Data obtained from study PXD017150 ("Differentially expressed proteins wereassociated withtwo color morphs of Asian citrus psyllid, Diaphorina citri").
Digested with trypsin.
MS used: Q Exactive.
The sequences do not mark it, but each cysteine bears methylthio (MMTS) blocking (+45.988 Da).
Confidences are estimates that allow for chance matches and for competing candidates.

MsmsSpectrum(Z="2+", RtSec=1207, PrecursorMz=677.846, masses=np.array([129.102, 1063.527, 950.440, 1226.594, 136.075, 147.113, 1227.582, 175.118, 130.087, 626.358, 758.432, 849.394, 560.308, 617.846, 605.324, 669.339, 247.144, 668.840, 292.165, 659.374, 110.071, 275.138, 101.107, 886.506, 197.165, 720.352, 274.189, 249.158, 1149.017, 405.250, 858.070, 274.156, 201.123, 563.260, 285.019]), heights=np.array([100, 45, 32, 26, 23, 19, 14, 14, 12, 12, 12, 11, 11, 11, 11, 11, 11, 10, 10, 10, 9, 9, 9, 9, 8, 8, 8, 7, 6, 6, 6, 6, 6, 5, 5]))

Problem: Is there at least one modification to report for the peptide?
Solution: No modification to report.

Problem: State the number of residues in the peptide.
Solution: 11 amino acid residues.

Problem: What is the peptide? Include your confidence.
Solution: KYLTEDEVTTR
Confidence: secure, 99%

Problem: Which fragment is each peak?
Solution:
1063.527: y9
950.440: y8
1226.594: y10
136.075: Y immonium
175.118: y1
849.394: y7
605.324: y5
669.339: parent-NH3++
668.840: parent-H2O++
292.165: b2
275.138: b2-NH3
101.107: a1
720.352: y6
405.250: b3
274.156: b2-H2O
201.123: int. VT

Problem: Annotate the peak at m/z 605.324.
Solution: The ion observed at m/z 605.324 is y5. It represents the last 5 residues (EVTTR), charge 1+.